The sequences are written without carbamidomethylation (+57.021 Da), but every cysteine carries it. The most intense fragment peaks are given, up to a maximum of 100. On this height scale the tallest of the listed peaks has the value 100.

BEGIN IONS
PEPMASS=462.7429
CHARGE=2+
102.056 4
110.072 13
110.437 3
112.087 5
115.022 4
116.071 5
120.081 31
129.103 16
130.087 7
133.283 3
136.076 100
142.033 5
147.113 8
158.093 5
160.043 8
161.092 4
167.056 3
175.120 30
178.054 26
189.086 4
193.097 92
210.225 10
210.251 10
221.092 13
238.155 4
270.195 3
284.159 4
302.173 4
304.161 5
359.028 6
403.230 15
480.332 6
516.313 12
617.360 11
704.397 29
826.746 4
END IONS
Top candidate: GYSTIVER, very high
Theoretical neutral mass: 923.4712 Da | Mass error: +0.0 ppm | Matched intensity: 66% | Observed mass: 923.471 Da | Residues the ladder does not order: G1-Y2
Marked peaks:
102.056,immonium E
112.087,immonium R-NH3
136.076,immonium Y
158.093,y1-NH3
161.092,internal-ST-CO
175.120,y1
189.086,internal-ST
193.097,a2
221.092,b2
284.159,internal-STI-H2O
302.173,internal-STI
304.161,y2
403.230,y3
516.313,y4
617.360,y5
704.397,y6

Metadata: The sample comes from Cupriavidus necator H16. Conditions of this sample: strain: Re2058/pCB113 (derived from H16); material: promoter pull-down eluate from crude protein extract; medium: mineral salts medium with canola oil and urea; treatment: promoter DNA pull-down. The proteins underwent trypsin digestion. Note that the instrument was Q Exactive HF. The software merged each recognised isotope cluster into one peak at charge 1.